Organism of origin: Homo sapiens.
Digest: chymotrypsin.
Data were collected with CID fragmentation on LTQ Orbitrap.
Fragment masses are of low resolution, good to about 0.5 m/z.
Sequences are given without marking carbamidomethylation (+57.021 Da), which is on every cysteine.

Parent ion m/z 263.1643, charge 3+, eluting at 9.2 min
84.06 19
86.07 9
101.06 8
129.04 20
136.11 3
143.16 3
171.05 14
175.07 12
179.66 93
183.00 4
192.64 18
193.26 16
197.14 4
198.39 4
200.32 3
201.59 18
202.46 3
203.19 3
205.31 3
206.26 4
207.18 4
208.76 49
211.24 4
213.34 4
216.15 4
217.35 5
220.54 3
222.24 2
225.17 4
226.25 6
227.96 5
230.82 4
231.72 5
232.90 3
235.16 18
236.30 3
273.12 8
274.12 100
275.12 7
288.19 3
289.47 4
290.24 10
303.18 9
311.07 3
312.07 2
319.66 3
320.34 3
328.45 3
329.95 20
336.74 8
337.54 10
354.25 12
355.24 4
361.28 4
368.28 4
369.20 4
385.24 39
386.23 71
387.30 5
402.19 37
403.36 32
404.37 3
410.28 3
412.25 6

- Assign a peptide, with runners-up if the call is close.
  KSGIQVR (prob. 0.99)

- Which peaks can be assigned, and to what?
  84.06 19 n/a
86.07 9 imm L/I
101.06 8 n/a
129.04 20 n/a
136.11 3 n/a
143.16 3 n/a
171.05 14 n/a
175.07 12 y1+
179.66 93 n/a
183.00 4 n/a
192.64 18 n/a
193.26 16 n/a
197.14 4 n/a
198.39 4 n/a
200.32 3 n/a
201.59 18 y3++
202.46 3 n/a
203.19 3 n/a
205.31 3 n/a
206.26 4 n/a
207.18 4 n/a
208.76 49 n/a
211.24 4 n/a
213.34 4 n/a
216.15 4 b2+
217.35 5 n/a
220.54 3 n/a
222.24 2 n/a
225.17 4 n/a
226.25 6 n/a
227.96 5 n/a
230.82 4 n/a
231.72 5 n/a
232.90 3 n/a
235.16 18 n/a
236.30 3 n/a
273.12 8 b3+
274.12 100 y2+
275.12 7 n/a
288.19 3 n/a
289.47 4 n/a
290.24 10 n/a
303.18 9 n/a
311.07 3 n/a
312.07 2 n/a
319.66 3 n/a
320.34 3 n/a
328.45 3 n/a
329.95 20 n/a
336.74 8 n/a
337.54 10 n/a
354.25 12 n/a
355.24 4 n/a
361.28 4 n/a
368.28 4 n/a
369.20 4 n/a
385.24 39 n/a
386.23 71 b4+
387.30 5 b4+ isotope
402.19 37 y3+
403.36 32 n/a
404.37 3 n/a
410.28 3 n/a
412.25 6 n/a

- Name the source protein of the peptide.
  Serine protease 1 (PRSS1, P00760, Bos taurus), residues 66 to 72.

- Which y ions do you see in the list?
  y1, y2 and y3.